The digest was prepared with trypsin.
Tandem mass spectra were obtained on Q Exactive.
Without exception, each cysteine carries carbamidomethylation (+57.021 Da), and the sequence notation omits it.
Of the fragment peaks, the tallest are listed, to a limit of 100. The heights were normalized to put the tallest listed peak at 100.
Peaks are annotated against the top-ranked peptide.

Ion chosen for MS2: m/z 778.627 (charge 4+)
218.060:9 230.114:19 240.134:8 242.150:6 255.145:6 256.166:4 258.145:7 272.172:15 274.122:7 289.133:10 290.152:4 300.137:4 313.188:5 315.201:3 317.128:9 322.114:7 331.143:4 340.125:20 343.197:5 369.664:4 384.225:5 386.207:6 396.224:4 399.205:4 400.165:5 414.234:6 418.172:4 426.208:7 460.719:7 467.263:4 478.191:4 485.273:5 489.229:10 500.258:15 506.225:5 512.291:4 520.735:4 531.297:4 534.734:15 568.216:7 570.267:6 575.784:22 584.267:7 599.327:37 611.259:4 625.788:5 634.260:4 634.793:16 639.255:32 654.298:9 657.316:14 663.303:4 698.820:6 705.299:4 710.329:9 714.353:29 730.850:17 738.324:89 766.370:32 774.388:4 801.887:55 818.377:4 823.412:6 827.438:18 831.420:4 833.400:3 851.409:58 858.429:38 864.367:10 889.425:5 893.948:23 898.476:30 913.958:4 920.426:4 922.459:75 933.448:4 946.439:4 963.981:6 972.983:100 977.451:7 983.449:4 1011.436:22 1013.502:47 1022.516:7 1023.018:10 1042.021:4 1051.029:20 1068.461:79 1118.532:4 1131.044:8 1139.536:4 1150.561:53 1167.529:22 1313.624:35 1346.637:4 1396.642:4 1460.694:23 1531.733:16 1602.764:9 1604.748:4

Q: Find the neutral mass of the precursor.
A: 3110.479 Da, which is the difference m/z − 1.00728 multiplied by 4.

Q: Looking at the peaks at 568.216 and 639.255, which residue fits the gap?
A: The spacing of 71.039 matches alanine (A), whose residue mass is 71.037.

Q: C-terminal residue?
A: Arginine (R)

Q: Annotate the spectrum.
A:
272.172	y2 +PR
500.258	y4 +NN
599.327	y5 +V
714.353	y6 +D
827.438	y7 +L
898.476	y8 +A
1013.502	y9 +D
1150.561	y10 +H
575.784	y10++
1313.624	y11 +Y
657.316	y11++
1460.694	y12 +F
730.850	y12++
1531.733	y13 +A
766.370	y13++
1602.764	y14 +A
801.887	y14++
858.429	y15++ +L
893.948	y16++ +A
922.459	y17++ +G
972.983	y18++ +T
1022.516	y19++ +V
1051.029	y20++ +G
1131.044	y21++ +C
340.125	b3 +DSH
568.216	b5 +PM
639.255	b6 +A
738.324	b7 +V
369.664	b7++
851.409	b8 +L
426.208	b8++
1011.436	b9 +C
506.225	b9++
1068.461	b10 +G
534.734	b10++
1167.529	b11 +V
584.267	b11++
634.793	b12++ +T
663.303	b13++ +G
1396.642	b14 +A
698.820	b14++
255.145	y2-NH3
963.981	y18-H2O++
1042.021	y20-H2O++
322.114	b3-H2O
833.400	b8-H2O
625.788	b12-H2O++
654.298	b13-H2O++
611.259	a6
710.329	a7
823.412	a8
983.449	a9
1139.536	a11
218.060	CG internal
230.114	TGA internal
240.134	GVT-H2O internal
242.150	GAL internal
256.166	ALA internal
258.145	GVT internal
274.122	LC internal
290.152	AAF internal
300.137	PMA internal
313.188	GALA internal
317.128	CGV internal
331.143	LCG internal
343.197	TGAL internal
399.205	PMAV internal
418.172	CGVT internal
512.291	PMAVL internal
1023.018	y19++ isotope

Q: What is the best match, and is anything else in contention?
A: DSHPMAVLCGVTGALAAFYHDALDVNNPR, probability 99%

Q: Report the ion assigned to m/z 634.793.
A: m/z 634.793 is labelled b12++, which refers to the first 12 residues (DSHPMAVLCGVT), charge 2+.

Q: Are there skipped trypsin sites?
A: None.

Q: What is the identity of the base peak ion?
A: At m/z 972.983: y18++, corresponding to the last 18 residues (TGALAAFYHDALDVNNPR), charge 2+.